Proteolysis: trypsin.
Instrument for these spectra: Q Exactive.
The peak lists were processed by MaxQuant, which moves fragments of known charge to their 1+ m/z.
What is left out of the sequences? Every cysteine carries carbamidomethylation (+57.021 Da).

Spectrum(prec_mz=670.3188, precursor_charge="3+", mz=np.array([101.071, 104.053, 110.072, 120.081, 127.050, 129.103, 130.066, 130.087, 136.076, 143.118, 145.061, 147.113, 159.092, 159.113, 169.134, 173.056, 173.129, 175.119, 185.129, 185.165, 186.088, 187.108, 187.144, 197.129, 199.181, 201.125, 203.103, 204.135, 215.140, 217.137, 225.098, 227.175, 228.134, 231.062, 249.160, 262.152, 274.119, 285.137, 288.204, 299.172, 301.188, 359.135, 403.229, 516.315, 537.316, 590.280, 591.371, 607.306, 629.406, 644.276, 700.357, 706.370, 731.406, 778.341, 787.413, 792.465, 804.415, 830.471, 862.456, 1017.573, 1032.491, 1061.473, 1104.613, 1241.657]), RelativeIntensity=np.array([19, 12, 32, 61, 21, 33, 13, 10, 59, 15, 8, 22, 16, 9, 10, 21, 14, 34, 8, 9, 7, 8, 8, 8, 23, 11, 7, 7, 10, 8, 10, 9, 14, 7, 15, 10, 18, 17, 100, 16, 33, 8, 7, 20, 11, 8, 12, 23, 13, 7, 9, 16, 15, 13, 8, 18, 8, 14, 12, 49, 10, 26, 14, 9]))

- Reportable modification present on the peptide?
  No reportable modification.

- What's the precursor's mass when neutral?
  A neutral mass of 2007.935 Da follows from (m/z − 1.00728) × 3.

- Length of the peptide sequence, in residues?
  A total of 17 residues.

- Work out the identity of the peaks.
  101.071: imm. Q
110.072: imm. H
120.081: imm. F
136.076: imm. Y
145.061: a2
173.056: b2
175.119: y1
199.181: int(II-CO)
225.098: int(HS)
227.175: int(II)
231.062: int(DD)
285.137: int(FH)
288.204: y2
403.229: y3
516.315: y4
629.406: y5
792.465: y6
1017.573: y8
1104.613: y9
1241.657: y10

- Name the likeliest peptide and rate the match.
  GDDDAFFHSPQYIIDLR
ID confidence: high

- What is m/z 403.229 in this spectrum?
  The peak at m/z 403.229 comes from y3, that is, the last 3 residues (DLR), charge 1+.

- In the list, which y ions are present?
  y1, y2, y3, y4, y5, y6, y8, y9 and y10.

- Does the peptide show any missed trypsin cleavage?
  None were missed.

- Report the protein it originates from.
  Hexosyltransferase (Tb03.2H15.430, Q57VH7), residues 205 to 221.